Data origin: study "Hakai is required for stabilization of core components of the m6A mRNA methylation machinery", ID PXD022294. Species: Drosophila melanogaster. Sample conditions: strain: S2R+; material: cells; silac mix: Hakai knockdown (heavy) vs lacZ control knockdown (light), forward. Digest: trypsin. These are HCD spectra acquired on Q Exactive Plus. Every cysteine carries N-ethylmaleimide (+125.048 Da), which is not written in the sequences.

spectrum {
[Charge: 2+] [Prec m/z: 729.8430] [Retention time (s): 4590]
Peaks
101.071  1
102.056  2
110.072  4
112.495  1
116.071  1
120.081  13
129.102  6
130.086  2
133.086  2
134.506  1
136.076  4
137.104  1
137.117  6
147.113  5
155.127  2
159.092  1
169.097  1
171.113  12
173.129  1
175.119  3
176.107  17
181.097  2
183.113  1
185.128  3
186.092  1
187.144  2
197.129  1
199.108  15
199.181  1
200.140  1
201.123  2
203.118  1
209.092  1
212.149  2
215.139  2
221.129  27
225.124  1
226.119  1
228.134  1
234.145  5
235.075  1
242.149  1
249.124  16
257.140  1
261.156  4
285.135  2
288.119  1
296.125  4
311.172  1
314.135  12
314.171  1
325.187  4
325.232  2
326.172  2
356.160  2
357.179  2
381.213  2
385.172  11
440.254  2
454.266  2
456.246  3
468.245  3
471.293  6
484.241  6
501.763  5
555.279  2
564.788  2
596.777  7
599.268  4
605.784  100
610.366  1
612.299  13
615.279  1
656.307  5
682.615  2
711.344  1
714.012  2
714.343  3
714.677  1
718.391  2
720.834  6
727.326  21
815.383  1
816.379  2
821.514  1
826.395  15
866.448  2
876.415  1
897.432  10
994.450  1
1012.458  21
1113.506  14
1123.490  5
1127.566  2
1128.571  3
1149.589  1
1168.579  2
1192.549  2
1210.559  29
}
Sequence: FTPTDAVDGSSFSK
Probability correct: 99%
Other candidates: none found
Elemental formula: C64H95N15O24; Calculated mass: 1457.6674 Da; Precursor error: +2.7 ppm; Matched intensity: 73%; Backbone bonds with an ion: 13 of 13; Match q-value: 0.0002; From protein: Gamma-tubulin complex component 4 homolog (Grip75, Q9VKU7); Location: 200-213; Protein's organism: Drosophila melanogaster; Residues the ladder does not order: none
Fragment matches: 120.081 F immonium | 129.102 y1-H2O | 130.086 y1-NH3 | 147.113 y1 | 171.113 AV internal | 181.097 TP-H2O internal | 199.108 TP internal | 221.129 a2 | 234.145 y2 | 249.124 b2 | 288.119 TDA internal | 296.125 PTD-H2O internal | 314.135 PTD internal | 381.213 y3 | 385.172 PTDA internal | 468.245 y4 | 484.241 PTDAV internal | 555.279 y5 | 596.777 y12-H2O²⁺ | 599.268 PTDAVD internal | 605.784 y12²⁺ | 612.299 y6 | 615.279 b6-H2O | 656.307 y13²⁺ | 714.343 b7-H2O | 720.834 prec-H2O²⁺ | 727.326 y7 | 826.395 y8 | 897.432 y9 | 994.450 y10-H2O | 1012.458 y10 | 1113.506 y11 | 1192.549 y12-H2O | 1210.559 y12